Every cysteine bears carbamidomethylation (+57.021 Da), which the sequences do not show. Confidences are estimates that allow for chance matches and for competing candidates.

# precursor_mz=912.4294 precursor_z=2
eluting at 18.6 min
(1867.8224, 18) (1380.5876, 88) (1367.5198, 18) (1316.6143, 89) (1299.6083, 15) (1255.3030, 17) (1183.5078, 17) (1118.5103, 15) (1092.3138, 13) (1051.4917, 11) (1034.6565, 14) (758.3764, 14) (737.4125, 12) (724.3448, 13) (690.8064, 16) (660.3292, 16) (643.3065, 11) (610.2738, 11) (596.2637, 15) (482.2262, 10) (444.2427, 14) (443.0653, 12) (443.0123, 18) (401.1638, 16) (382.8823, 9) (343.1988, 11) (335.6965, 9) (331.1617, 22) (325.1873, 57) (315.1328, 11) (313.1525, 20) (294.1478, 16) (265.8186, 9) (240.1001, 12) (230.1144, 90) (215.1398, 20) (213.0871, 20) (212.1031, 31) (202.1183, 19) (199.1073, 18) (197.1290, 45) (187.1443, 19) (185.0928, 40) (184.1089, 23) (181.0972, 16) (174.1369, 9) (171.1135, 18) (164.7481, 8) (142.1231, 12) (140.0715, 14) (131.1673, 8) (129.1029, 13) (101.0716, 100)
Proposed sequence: ITQTPTSDQQQNSTM(ox)K
Reliability: 0.90
Mods: oxidation on M15
Chemical formula: C72H122N22O31S
Precursor mass error: +4.1 ppm
Matched intensity: 43%
From protein: Membrane protein insertase YidC (yidC, A0AA87TFL3)
Interpreted peaks: imm(Q) at 101.07 | y1-H2O at 129.10 | a2 at 187.14 | b2-H2O at 197.13 | b2 at 215.14 | y2 at 294.15 | TQT-H2O internal at 313.15 | b3-H2O at 325.19 | TQT internal at 331.16 | b3 at 343.20 | PTSD internal at 401.16 | b4 at 444.24 | y4 at 482.23 | y5 at 596.26 | y6-CH4SO at 660.33 | y12^2 at 690.81 | y10-CH4SO at 1118.51 | y12 at 1380.59

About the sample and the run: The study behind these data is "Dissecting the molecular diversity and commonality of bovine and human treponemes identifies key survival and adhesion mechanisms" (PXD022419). The sample: organism: Treponema sp. T19; material: cell pellet. Digestion: trypsin. Run on Q Exactive.